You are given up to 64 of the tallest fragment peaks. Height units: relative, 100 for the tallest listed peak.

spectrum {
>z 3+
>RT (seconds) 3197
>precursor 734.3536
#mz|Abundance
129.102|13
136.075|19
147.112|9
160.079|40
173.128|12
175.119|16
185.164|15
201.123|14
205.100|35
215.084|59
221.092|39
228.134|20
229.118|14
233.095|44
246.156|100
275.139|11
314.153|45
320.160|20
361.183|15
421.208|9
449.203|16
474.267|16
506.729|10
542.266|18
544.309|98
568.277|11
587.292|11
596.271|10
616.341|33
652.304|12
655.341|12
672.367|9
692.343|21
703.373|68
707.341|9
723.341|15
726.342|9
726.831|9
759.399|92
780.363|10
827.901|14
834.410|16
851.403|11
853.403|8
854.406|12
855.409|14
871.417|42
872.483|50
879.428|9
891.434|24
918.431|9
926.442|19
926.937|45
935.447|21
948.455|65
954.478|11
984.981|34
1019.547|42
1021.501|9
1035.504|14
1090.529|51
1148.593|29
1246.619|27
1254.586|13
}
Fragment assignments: 173.128 (internal-TV-CO), 175.119 (y1+), 201.123 (internal-TV), 205.100 (a2+), 215.084 (b2-H2O+), 228.134 (internal-VQ), 229.118 (internal-LD), 233.095 (b2+), 246.156 (y2+), 314.153 (b3-H2O+), 361.183 (y3+), 474.267 (y4+), 506.729 (b10++), 616.341 (y6+), 692.343 (y15++), 703.373 (y7+), 827.901 (y18++), 834.410 (y8+), 871.417 (y19++), 891.434 (y9+), 926.442 (y20-H2O++), 926.937 (y20-NH3++), 935.447 (y20++), 948.455 (y10+), 984.981 (y21++), 1035.504 (y22++), 1090.529 (y12+), 1246.619 (y14+)
Leading candidate: MTVQSAAEHGVAAGGMSAALDAR (confidence 99%)
Error: +1.1 ppm
Share of listed intensity explained: 55%
Cleavages seen: 18 of 22
Neutral mass: 2200.039 Da
Order not shown by the fragments: A6-E8

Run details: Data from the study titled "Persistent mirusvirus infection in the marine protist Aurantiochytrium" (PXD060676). The sample: organism: Aurantiochytrium limacinum; strain: ATCC MYA-1381. Protease: trypsin. Instrument and fragmentation method: Orbitrap Fusion Lumos, HCD.